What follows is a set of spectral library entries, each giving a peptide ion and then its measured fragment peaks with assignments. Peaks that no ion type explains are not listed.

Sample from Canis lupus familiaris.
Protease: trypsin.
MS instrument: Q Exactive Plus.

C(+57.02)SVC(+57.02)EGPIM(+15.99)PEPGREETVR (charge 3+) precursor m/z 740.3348
```
  175.119	362 [y1]
  220.075	392 [a2]
  248.070	497 [b2]
  268.166	71 [int GPI]
  274.187	102 [y2]
  329.128	596 [b3-18]
  347.102	106 [int C(+57.02)EG]
  347.139	325 [b3]
  375.236	130 [y3]
  415.200	38 [int GPIM(+15.99)]
  423.723	36 [y7^2]
  463.737	62 [y8-17^2]
  504.277	66 [y4]
  658.820	71 [y11^2]
  734.334	86 [precursor-18^3]
  783.889	63 [y14-17^2]
  926.464	153 [y8-17]
  943.498	586 [y8]
  1152.556	281 [y10-17]
  1169.596	334 [y10]
  1252.628	110 [y11-64]
  1462.765	399 [y13-64]
  1519.786	1000 [y14-64]
  1526.763	148 [y13]
  1565.763	46 [y14-18]
  1583.784	481 [y14]
  1648.828	474 [y15-64]
  1712.827	222 [y15]
  1808.860	991 [y16-64]
  1872.855	300 [y16]
  1907.928	304 [y17-64]
  1971.917	126 [y17]
```
Posterior probability: 0.99

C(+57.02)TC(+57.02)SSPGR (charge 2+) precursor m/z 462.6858
```
  70.066	263 [imm P]
  74.061	84 [imm T]
  112.087	61 [imm R-17]
  133.043	618 [a1]
  175.119	290 [y1]
  232.140	1000 [y2]
  234.091	335 [a2]
  262.085	197 [b2]
  404.110	104 [b3-18]
  422.115	78 [b3]
  503.257	327 [y5]
  663.288	399 [y6]
  764.338	108 [y7]
```
Posterior probability: 0.95

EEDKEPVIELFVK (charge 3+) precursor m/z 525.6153
```
  120.081	788 [imm F]
  129.102	1000 [y1-18]
  147.113	659 [y1]
  231.097	131 [a2]
  241.082	224 [b2-18]
  246.181	543 [y2]
  356.215	369 [int IEL]
  373.171	100 [int EDK]
  390.203	293 [int ELF]
  393.251	369 [y3]
  484.204	177 [b4-18]
  503.287	89 [int IELF]
  506.333	399 [y4]
  613.245	825 [b5-18]
  631.259	130 [b5]
  635.376	522 [y5]
  710.299	338 [b6-18]
  748.461	494 [y6]
  809.366	335 [b7-18]
  847.523	103 [y7]
```
Posterior probability: 0.99

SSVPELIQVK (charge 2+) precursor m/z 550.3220
```
  84.045	130 [imm E-18]
  84.081	411 [imm K-17]
  86.097	1000 [imm L/I]
  101.071	118 [imm Q]
  101.108	35 [imm K]
  102.055	119 [imm E]
  129.102	938 [y1-18]
  147.076	100 [a2]
  147.113	504 [y1]
  175.072	174 [b2]
  246.181	65 [y2]
  256.129	218 [b3-18]
  340.187	313 [int PEL]
  355.235	61 [int LIQ]
  374.242	122 [y3]
  413.756	370 [y7^2]
  453.272	97 [int PELI]
  487.324	118 [y4]
  581.331	154 [int PELIQ]
  600.407	198 [y5]
  680.398	72 [int PELIQV]
  729.450	165 [y6]
  826.505	319 [y7]
```
Posterior probability: 0.99

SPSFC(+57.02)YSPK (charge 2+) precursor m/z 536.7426
```
  84.081	736 [imm K-17]
  101.108	66 [imm K]
  120.081	504 [imm F]
  129.102	1000 [y1-18]
  133.043	216 [imm C(cam)]
  136.076	490 [imm Y]
  147.113	591 [y1]
  157.097	568 [a2]
  185.092	364 [b2]
  244.166	502 [y2]
  254.114	66 [b3-18]
  272.125	64 [b3]
  331.197	178 [y3]
  493.222	127 [y8^2]
  654.293	155 [y5]
  801.358	112 [y6]
  888.389	244 [y7]
```
Posterior probability: 0.99